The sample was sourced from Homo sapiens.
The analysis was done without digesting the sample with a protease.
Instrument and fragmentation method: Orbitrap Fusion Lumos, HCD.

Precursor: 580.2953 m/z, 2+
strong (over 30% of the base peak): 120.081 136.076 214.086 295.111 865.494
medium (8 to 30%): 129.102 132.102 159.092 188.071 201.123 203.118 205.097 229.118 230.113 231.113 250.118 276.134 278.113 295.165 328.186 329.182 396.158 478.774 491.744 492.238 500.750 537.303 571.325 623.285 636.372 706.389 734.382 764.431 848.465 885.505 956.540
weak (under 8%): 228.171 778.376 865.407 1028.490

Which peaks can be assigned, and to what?
120.081 is imm(F); 136.076 is imm(Y); 295.111 is b2; 537.303 is y4; 295.165 is y2; 636.372 is y5; 329.182 is int TQV; 231.113 is b2-CH4SO; 132.102 is y1; 623.285 is b5; 764.431 is y6; 396.158 is b3; 1028.490 is b8

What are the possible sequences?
{"FM[Oxidation]TQVKNYL": "99%"}

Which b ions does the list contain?
b2, b3, b5 and b8.

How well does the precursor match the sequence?
We calculate m/z 580.2944, so the error is +1.5 ppm.